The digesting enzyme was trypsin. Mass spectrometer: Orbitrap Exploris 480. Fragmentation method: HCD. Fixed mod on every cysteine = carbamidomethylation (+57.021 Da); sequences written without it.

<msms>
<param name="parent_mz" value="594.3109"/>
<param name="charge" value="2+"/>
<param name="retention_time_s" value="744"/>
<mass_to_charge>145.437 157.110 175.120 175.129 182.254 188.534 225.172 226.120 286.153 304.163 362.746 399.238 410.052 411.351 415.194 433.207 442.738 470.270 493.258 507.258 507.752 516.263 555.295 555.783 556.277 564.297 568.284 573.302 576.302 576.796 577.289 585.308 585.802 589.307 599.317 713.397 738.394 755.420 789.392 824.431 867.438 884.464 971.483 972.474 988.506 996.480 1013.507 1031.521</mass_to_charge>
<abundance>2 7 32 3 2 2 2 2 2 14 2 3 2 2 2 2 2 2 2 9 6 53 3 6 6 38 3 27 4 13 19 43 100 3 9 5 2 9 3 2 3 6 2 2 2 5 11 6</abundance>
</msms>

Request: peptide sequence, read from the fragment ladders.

The 2+ precursor at m/z 594.3109 corresponds to a neutral mass of 1186.607 Da.

y ladder from the C-terminus, baseline water + proton = 19.018:
y1 175.120: +156.102 = R
y2 304.163: +129.043 = E
y3 433.207: +129.044 = E
y4 589.307: +156.100 = R
y6 789.392: +200.085 = a gap consistent with A + E
y8 1031.521: +242.129 = a gap consistent with E + L/I, or K + N
Gap between the last y ion and the whole peptide (MH+): 156.09 = R

b series, N-terminal end first, starting from the mass of a proton (1.007):
b? 399.238: +398.231 = a gap of unknown composition
b? 470.270: +71.032 = A
b? 599.317: +129.047 = E
b? 755.420: +156.103 = R
b? 884.464: +129.044 = E
b? 1013.507: +129.043 = E
How far from the last b ion to MH+ minus water? 156.10 = R

Result: R[242.129 Da]AEREER, incomplete where a mass is shown.

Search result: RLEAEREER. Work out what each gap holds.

- LE: calculated 242.127, observed 242.129
The whole peptide comes to 1186.605 Da, against 1186.607 measured.

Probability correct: 0.99
Interpreted peaks: y1 +R (175.120); y2 +E (304.163); y3 +E (433.207); y4 +R (589.307); y6 +AE (789.392); y8 +LE (1031.521); y8++ (516.263); b3 +RLE (399.238); b4 +A (470.270); b5 +E (599.317); b6 +R (755.420); b7 +E (884.464); b7++ (442.738); b8 +E (1013.507); b8++ (507.258); y1-H2O (157.110); y2-H2O (286.153); y3-H2O (415.194); y8-NH3++ (507.752); b6-NH3 (738.394); b7-NH3 (867.438); b8-NH3 (996.480); precursor-H2O++ (585.308); precursor-NH3++ (585.802)